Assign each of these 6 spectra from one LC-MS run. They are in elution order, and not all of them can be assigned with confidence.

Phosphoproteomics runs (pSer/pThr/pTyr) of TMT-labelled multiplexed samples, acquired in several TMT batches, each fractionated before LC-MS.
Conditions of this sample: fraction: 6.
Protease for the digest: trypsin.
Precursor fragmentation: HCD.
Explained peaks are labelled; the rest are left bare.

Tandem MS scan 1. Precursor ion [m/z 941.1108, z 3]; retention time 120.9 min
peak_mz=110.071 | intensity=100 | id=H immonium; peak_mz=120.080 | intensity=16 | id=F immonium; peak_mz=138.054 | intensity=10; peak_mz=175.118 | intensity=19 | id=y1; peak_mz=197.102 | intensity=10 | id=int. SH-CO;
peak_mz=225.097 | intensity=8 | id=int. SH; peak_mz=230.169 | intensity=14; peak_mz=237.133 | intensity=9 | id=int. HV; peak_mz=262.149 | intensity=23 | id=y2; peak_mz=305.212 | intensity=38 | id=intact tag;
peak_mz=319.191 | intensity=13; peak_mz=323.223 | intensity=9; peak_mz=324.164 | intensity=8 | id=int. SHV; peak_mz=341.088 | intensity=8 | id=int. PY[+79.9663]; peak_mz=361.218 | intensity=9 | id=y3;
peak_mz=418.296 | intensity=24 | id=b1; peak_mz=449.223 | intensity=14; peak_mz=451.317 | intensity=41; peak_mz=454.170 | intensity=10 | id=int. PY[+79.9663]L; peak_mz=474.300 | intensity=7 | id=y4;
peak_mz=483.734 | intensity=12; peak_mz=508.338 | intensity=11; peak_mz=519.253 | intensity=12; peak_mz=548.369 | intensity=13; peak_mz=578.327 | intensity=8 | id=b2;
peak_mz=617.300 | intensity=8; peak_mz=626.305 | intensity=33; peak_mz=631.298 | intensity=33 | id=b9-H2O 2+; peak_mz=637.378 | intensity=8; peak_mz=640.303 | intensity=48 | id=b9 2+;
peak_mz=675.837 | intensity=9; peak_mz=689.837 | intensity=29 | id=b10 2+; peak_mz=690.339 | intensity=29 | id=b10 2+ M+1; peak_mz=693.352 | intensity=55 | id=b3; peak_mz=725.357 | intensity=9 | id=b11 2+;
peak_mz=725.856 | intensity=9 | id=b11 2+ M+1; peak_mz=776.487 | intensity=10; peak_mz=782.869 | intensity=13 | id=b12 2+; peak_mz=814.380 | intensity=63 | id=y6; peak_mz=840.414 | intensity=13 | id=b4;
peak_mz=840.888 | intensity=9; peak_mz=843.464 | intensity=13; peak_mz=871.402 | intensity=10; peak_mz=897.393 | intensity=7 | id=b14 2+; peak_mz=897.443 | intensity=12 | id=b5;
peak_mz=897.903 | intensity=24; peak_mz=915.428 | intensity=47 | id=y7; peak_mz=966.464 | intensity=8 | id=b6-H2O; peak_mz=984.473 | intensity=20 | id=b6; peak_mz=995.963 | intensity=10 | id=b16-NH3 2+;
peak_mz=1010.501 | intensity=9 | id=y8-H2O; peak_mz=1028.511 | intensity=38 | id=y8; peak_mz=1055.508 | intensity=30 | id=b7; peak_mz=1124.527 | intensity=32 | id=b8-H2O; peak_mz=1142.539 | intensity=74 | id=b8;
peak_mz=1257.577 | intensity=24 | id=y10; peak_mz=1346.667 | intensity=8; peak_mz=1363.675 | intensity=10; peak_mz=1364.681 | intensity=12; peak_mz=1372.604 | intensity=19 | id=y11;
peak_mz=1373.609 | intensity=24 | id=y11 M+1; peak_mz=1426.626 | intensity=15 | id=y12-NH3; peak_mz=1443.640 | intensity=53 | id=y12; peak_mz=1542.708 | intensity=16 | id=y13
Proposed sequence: [+304.2071]-LC[+57.0215]DFGSASHVADNDITPY[+79.9663]LVSR 0.99
Observed mass: 2820.311 Da

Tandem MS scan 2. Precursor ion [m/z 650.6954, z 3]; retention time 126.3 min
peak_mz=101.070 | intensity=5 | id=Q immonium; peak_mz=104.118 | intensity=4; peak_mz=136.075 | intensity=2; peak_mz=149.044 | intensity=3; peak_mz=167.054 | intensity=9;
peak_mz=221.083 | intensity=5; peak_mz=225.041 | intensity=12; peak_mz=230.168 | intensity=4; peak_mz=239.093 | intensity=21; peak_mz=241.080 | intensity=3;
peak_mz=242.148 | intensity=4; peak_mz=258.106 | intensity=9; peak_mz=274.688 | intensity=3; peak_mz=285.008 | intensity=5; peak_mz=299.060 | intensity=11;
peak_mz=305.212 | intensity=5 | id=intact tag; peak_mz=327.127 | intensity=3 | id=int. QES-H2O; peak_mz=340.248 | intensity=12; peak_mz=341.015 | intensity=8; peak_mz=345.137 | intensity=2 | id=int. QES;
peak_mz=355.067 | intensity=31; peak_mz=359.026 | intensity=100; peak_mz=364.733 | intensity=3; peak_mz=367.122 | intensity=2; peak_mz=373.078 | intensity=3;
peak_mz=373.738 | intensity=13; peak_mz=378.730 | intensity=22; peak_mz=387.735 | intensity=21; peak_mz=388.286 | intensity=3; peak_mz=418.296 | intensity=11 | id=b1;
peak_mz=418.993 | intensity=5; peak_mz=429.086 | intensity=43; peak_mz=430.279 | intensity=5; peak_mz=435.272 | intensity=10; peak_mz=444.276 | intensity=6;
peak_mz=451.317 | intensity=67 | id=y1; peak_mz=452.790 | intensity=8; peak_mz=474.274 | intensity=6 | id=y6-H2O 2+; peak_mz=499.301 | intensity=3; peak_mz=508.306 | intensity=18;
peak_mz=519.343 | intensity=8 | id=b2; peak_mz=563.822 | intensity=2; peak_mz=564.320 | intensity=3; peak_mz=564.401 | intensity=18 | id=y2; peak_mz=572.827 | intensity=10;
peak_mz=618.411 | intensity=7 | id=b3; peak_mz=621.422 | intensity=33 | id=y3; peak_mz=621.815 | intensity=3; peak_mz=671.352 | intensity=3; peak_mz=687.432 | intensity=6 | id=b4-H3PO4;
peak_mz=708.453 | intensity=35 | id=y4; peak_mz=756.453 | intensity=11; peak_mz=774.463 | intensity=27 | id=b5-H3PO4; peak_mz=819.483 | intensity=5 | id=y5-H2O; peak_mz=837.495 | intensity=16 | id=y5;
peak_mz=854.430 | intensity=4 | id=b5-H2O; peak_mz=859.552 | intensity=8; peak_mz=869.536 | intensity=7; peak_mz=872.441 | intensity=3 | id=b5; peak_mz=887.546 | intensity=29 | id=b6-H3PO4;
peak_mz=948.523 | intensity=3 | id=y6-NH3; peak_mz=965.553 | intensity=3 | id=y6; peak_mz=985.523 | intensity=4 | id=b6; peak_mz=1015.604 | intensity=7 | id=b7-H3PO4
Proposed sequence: [+304.2071]-LTVS[+79.9663]SLQESGLK[+304.2071] 0.80 or [+304.2071]-LTVSS[+79.9663]LQESGLK[+304.2071] 0.20
The doubt is over which residue is modified.
Observed mass: 1949.064 Da

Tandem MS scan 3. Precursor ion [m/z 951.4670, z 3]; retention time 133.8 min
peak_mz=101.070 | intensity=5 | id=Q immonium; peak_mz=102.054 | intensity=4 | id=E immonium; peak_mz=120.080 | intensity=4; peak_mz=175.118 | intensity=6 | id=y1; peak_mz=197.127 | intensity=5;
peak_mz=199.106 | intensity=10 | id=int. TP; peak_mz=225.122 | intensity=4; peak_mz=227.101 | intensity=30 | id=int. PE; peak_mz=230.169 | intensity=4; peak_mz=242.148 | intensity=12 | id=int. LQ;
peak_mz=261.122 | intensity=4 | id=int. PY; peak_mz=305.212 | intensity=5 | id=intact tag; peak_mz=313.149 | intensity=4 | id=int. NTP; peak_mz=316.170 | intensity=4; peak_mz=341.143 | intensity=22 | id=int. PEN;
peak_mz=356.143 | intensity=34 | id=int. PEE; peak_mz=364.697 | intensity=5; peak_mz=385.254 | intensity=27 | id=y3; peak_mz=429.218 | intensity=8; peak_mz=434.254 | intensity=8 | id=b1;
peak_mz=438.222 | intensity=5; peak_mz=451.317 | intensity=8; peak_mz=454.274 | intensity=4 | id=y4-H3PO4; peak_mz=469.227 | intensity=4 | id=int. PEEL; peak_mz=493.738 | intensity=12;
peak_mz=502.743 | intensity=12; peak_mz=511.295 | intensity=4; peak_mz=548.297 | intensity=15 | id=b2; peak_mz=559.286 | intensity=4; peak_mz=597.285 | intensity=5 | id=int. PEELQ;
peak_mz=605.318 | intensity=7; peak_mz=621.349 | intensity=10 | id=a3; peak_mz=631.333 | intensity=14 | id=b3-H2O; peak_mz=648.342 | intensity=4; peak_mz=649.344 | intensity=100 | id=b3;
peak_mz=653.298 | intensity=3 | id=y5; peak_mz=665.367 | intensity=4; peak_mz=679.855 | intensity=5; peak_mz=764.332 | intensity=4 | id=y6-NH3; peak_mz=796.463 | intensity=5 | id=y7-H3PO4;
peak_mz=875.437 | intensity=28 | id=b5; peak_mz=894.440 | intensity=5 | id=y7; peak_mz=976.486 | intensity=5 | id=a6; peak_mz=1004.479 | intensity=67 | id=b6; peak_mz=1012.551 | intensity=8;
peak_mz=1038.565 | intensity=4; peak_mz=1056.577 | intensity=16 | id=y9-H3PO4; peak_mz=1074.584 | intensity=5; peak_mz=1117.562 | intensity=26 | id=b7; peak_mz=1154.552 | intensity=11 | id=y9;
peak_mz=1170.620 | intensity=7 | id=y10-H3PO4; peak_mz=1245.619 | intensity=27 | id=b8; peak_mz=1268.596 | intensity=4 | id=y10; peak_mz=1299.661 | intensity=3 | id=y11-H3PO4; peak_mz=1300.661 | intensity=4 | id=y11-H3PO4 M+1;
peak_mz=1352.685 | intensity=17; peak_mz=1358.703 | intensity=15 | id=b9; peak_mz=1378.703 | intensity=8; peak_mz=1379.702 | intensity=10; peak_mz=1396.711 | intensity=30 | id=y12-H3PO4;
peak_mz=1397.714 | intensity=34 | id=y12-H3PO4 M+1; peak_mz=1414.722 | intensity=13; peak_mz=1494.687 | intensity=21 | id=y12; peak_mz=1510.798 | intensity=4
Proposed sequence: [+304.2071]-ENTPEELQLPENPYLQTS[+79.9663]PLR 0.98
Observed mass: 2851.379 Da

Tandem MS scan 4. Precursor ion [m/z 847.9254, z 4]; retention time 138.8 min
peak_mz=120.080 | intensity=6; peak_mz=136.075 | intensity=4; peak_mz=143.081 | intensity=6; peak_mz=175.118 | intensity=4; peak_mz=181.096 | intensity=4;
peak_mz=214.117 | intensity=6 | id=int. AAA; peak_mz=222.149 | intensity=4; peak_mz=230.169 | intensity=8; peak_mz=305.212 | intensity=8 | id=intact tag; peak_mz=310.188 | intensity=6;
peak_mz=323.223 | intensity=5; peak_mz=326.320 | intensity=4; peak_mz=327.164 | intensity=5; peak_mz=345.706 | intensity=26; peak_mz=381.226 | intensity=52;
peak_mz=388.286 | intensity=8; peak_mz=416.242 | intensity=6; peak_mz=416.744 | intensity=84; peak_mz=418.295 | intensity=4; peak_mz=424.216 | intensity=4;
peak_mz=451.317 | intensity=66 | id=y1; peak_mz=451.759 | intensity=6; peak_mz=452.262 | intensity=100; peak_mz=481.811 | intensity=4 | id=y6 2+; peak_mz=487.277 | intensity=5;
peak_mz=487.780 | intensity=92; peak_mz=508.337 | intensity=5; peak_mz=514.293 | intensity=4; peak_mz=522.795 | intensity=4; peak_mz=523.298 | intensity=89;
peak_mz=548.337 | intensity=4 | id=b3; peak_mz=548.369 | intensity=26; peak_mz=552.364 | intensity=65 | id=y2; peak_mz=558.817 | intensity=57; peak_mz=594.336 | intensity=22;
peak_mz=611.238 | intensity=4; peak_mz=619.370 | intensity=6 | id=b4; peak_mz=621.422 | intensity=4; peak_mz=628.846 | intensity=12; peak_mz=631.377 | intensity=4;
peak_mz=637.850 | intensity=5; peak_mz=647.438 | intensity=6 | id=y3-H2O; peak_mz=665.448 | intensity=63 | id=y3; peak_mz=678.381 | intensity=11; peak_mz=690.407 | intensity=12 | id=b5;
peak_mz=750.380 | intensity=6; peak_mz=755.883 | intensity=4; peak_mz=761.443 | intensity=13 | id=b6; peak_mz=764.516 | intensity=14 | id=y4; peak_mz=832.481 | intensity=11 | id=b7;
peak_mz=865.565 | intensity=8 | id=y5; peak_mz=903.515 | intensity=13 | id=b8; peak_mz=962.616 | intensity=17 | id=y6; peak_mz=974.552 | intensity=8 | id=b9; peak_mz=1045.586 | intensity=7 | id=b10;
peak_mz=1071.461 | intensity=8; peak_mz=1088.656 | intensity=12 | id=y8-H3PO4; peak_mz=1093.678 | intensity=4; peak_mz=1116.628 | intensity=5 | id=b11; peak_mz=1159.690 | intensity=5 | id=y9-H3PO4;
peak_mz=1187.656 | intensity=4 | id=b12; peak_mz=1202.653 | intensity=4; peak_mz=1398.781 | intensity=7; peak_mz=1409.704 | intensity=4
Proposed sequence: [+304.2071]-ATAAAAAAAAAAS[+79.9663]VASASSSSTAGS[+79.9663]PTVLTK[+304.2071] 0.60 or [+304.2071]-ATAAAAAAAAAASVAS[+79.9663]ASSSSTAGS[+79.9663]PTVLTK[+304.2071] 0.05 or [+304.2071]-ATAAAAAAAAAASVASAS[+79.9663]SSSTAGS[+79.9663]PTVLTK[+304.2071] 0.05 or [+304.2071]-ATAAAAAAAAAASVASASSS[+79.9663]STAGS[+79.9663]PTVLTK[+304.2071] 0.05
The doubt is over which residue is modified.
Observed mass: 3387.672 Da

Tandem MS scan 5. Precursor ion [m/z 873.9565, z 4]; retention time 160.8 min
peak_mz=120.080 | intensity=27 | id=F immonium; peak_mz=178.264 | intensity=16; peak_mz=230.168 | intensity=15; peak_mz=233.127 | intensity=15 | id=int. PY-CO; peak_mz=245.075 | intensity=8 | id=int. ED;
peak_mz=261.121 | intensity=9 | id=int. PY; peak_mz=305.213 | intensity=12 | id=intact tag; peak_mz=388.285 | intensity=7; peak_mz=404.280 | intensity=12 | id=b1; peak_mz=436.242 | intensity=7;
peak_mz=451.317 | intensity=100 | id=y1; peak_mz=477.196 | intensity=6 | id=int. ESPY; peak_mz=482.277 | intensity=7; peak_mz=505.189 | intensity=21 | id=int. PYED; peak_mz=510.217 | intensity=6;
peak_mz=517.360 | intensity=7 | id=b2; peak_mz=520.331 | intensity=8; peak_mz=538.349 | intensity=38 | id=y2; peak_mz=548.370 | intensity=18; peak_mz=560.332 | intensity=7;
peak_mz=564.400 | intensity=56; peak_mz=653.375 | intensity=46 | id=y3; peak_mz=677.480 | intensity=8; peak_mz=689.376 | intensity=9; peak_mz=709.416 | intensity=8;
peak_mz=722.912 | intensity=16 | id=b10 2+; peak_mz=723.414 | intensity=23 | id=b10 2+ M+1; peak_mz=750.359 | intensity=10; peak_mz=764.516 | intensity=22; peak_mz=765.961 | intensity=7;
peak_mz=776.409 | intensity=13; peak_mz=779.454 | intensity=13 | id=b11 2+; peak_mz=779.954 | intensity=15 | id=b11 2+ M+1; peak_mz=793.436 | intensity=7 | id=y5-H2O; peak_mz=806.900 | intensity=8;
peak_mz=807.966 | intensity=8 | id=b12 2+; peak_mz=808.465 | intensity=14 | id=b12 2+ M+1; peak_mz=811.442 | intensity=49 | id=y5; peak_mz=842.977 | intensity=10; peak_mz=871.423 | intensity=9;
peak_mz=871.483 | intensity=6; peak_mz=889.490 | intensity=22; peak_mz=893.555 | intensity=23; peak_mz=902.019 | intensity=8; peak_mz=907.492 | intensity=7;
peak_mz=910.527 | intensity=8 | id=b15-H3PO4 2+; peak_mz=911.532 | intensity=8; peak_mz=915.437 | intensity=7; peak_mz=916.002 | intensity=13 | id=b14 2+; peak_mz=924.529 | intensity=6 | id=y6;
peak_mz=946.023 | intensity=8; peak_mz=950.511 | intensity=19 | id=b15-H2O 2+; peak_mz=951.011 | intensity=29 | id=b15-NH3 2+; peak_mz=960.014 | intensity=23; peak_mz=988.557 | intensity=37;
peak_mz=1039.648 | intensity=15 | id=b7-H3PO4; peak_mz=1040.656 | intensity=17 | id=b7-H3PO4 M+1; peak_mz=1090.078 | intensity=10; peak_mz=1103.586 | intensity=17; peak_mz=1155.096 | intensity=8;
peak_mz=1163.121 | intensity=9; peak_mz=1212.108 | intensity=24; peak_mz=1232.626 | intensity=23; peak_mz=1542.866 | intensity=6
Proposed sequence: [+304.2071]-VLS[+79.9663]PLRSPPLLGSESPYEDFLSADSK[+304.2071] 0.75 or [+304.2071]-VLSPLRS[+79.9663]PPLLGSESPYEDFLSADSK[+304.2071] 0.20
The doubt is over which residue is modified.
Observed mass: 3491.797 Da

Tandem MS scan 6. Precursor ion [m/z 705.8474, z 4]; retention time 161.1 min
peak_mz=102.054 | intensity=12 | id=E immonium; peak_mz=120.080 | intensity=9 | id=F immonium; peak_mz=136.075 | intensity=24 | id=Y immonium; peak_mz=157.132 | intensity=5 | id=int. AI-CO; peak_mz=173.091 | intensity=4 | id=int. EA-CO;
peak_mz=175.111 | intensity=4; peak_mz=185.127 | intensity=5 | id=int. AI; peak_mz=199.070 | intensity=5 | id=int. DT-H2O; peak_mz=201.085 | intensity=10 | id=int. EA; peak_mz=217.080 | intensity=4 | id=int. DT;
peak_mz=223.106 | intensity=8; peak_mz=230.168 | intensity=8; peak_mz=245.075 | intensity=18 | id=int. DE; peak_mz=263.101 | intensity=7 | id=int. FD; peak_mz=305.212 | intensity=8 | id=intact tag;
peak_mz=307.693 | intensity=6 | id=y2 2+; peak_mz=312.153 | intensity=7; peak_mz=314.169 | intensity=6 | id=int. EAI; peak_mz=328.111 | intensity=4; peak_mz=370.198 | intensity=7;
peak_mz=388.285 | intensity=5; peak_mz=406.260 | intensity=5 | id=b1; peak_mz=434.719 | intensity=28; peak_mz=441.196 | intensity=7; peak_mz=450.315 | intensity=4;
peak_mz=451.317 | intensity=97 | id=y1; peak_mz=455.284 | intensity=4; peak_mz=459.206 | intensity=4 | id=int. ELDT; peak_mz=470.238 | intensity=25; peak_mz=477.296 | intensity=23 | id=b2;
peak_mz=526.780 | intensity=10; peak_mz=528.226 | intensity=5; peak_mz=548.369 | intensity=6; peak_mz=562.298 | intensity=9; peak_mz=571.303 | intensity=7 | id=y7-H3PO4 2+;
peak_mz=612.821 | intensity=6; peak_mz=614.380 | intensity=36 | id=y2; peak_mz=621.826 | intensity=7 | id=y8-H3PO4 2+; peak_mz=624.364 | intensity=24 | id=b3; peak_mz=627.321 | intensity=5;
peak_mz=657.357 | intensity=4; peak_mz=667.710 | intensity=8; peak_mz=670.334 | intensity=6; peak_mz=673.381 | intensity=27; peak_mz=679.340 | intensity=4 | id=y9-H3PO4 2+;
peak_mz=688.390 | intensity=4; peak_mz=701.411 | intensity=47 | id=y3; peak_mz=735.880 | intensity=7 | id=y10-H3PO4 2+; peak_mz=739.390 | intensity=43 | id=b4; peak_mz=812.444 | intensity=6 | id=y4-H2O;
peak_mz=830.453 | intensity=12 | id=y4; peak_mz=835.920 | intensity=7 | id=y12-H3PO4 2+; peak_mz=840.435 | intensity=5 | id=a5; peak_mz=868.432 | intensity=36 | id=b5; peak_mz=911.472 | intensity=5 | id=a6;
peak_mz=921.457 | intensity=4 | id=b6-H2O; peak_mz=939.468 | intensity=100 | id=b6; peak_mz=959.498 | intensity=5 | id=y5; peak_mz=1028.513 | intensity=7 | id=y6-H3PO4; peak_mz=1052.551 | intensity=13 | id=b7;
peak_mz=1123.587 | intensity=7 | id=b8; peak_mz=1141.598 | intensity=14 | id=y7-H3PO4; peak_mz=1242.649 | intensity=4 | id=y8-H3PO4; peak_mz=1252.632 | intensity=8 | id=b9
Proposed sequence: [+304.2071]-TAFDEAIAELDTLS[+79.9663]EESYK[+304.2071] 0.98
Observed mass: 2819.360 Da